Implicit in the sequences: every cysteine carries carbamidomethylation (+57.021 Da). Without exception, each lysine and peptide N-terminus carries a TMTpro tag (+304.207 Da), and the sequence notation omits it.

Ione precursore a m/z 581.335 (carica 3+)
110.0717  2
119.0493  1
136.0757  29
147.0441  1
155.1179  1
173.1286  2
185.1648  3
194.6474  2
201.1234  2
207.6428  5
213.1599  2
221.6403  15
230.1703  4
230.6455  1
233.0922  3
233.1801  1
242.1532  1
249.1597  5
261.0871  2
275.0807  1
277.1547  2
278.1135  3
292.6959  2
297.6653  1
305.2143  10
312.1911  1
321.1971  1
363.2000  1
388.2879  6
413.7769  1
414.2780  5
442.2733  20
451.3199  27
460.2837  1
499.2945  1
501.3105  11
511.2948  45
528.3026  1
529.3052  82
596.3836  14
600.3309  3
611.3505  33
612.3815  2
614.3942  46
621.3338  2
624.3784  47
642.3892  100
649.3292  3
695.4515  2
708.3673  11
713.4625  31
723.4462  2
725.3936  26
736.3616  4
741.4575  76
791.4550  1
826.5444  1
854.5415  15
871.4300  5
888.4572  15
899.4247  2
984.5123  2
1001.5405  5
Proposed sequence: HSLVLYNCK (prob. 99%)
Explained intensity: 90%; Cleavages seen: 8 of 8; Protein match: Titin (TTN, A0A9F5I8Y1); Position in protein: 11097-11105; Taxon: Python bivittatus; Order not shown by the fragments: none
Labelled peaks:
110.0717  2 "imm. H"
119.0493  1 "?"
136.0757  29 "imm. Y"
147.0441  1 "?"
155.1179  1 "?"
173.1286  2 "int SL-CO"
185.1648  3 "int LV-CO"
194.6474  2 "?"
201.1234  2 "int SL"
207.6428  5 "?"
213.1599  2 "int LV"
221.6403  15 "b1^2"
230.1703  4 "?"
230.6455  1 "?"
233.0922  3 "?"
233.1801  1 "?"
242.1532  1 "?"
249.1597  5 "int LY-CO"
261.0871  2 "?"
275.0807  1 "int NC"
277.1547  2 "int LY"
278.1135  3 "int YN"
292.6959  2 "?"
297.6653  1 "y2-NH3^2"
305.2143  10 "whole tag"
312.1911  1 "?"
321.1971  1 "?"
363.2000  1 "y3^2"
388.2879  6 "?"
413.7769  1 "?"
414.2780  5 "a1"
442.2733  20 "b1"
451.3199  27 "y1"
460.2837  1 "?"
499.2945  1 "?"
501.3105  11 "a2"
511.2948  45 "b2-H2O"
528.3026  1 "?"
529.3052  82 "b2"
596.3836  14 "?"
600.3309  3 "?"
611.3505  33 "y2"
612.3815  2 "?"
614.3942  46 "a3"
621.3338  2 "?"
624.3784  47 "b3-H2O"
642.3892  100 "b3"
649.3292  3 "?"
695.4515  2 "?"
708.3673  11 "y3-NH3"
713.4625  31 "a4"
723.4462  2 "b4-H2O"
725.3936  26 "y3"
736.3616  4 "?"
741.4575  76 "b4"
791.4550  1 "?"
826.5444  1 "a5"
854.5415  15 "b5"
871.4300  5 "y4-NH3"
888.4572  15 "y4"
899.4247  2 "?"
984.5123  2 "y5-NH3"
1001.5405  5 "y5"

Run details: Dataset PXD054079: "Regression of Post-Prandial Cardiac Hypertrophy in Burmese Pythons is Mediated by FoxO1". Sample from Python bivittatus. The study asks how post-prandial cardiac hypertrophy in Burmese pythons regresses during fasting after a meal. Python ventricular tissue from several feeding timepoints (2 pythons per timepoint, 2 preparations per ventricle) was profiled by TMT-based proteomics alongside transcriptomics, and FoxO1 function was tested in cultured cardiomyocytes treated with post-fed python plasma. Experimental condition: material: heart ventricle tissue; mixed: pooled feeding timepoints (TMT multiplex). Digested with trypsin. Tandem mass spectra were obtained on Q Exactive HF-X. Fragment m/z values are singly charged equivalents where a charge could be assigned, and as recorded otherwise.